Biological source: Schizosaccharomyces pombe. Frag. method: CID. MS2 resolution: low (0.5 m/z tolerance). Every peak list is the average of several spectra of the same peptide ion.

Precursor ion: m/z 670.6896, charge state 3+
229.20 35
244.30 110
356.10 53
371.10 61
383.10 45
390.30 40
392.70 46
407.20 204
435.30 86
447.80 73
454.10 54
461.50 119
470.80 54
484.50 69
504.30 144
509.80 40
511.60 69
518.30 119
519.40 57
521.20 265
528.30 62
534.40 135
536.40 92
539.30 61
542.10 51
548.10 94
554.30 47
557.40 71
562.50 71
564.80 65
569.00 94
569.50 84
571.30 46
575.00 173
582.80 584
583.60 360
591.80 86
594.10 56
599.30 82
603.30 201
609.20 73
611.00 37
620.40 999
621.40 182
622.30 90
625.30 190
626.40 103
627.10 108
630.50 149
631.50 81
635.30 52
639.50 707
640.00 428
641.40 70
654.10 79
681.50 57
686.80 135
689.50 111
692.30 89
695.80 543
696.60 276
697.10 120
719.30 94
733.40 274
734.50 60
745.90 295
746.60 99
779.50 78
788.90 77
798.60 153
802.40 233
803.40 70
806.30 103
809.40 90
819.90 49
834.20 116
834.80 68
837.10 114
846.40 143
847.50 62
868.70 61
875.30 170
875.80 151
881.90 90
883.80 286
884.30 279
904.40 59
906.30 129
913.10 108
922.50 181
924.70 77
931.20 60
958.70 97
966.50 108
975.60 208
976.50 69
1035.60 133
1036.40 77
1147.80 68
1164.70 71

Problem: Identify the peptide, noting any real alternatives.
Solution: EDDHIAQIIELLVNYPK
Confidence in the match: secure
Next best: nothing close

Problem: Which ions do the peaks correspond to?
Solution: 244.30: y(2)+, 407.20: y(3)+, 504.30: y(4)-NH3+, 518.30: b(9)++, 521.20: y(4)+, 582.80: b(10)++, 603.30: y(5)-NH3+, 620.40: y(5)+, 621.40: y(5)+ iso1, 630.50: b(11)-H2O++, 639.50: b(11)++, 695.80: b(12)++, 733.40: y(6)+, 734.50: y(6)+ iso1, 802.40: b(14)++, 809.40: b(7)+, 846.40: y(7)+, 847.50: y(7)+ iso1, 883.80: y(15)++ or b(15)++, 904.40: b(8)-H2O+, 922.50: b(8)+, 975.60: y(8)+, 976.50: y(8)+ iso1, 1035.60: b(9)+, 1036.40: b(9)+ iso1, 1164.70: b(10)+